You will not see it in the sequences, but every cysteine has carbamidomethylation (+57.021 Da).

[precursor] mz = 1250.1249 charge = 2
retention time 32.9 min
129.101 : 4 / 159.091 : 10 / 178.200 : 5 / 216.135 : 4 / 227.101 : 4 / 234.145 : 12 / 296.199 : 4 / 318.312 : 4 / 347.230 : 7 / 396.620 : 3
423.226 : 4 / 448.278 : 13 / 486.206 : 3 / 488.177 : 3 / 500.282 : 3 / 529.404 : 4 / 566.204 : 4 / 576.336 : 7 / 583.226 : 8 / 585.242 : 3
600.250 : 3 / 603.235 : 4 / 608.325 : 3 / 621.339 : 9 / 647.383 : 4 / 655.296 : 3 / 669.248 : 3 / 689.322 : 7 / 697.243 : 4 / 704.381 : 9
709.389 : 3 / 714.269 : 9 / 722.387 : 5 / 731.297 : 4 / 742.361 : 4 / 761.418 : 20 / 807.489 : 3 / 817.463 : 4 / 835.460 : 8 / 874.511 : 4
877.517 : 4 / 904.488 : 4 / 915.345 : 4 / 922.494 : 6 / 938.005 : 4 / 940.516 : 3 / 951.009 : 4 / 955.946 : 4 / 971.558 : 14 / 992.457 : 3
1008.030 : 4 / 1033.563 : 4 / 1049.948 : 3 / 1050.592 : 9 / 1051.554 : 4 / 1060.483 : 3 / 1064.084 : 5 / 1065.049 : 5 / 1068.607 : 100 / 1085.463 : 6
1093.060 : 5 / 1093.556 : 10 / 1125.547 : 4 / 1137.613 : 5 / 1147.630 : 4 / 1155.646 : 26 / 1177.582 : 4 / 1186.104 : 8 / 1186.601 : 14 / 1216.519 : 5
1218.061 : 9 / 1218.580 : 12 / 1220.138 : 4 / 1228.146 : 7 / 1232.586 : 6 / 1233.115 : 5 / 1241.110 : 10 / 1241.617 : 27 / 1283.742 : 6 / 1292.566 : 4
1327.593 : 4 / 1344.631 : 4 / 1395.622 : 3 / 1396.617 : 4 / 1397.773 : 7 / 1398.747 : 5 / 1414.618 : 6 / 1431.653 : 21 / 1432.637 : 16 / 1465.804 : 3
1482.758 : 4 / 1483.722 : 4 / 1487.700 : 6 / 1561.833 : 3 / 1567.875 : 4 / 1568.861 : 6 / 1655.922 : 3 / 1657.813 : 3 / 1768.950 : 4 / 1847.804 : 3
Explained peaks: 234.145 [y2] | 347.230 [y3] | 448.278 [y4] | 576.336 [y5] | 647.383 [y6] | 704.381 [y7] | 761.418 [y8] | 874.511 [y9] | 971.558 [y10] | 1068.607 [y11] | 1155.646 [y12] | 1283.742 [y13] | 1397.773 [y14] | 1567.875 [y16] | 1768.950 [y18] | 1093.060 [y22^2] | 1186.104 [y23^2] | 486.206 [b5] | 600.250 [b6] | 731.297 [b7] | 1216.519 [b12] | 1344.631 [b13] | 1431.653 [b14] | 129.101 [y1-H2O] | 216.135 [y2-H2O] | 1050.592 [y11-H2O] | 1137.613 [y12-H2O] | 1177.582 [y23-NH3^2] | 583.226 [b6-NH3] | 714.269 [b7-NH3] | 915.345 [b9-NH3] | 1085.463 [b11-NH3] | 1327.593 [b13-NH3] | 1414.618 [b14-NH3] | 1241.110 [p-H2O^2] | 1241.617 [p-NH3^2] | 159.091 [Imm-W] | 1093.556 [y22^2 M+1] | 1186.601 [y23^2 M+1]
Plausible peptides: {"GAWGNNMNSGLNKSPPLGGAQTISK": "99%"}
Precursor error: +0.7 ppm; Matched intensity: 61%; Bonds covered: 19 of 24; Residues the ladder does not order: G1-A2, G4-N5, N8-S9, G10-L11, S24-K25

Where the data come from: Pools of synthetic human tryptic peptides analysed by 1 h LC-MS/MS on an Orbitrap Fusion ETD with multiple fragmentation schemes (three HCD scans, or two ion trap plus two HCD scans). Conditions of this sample: run type: standard. Fragmentation: HCD. Origin: chemical peptide synthesis.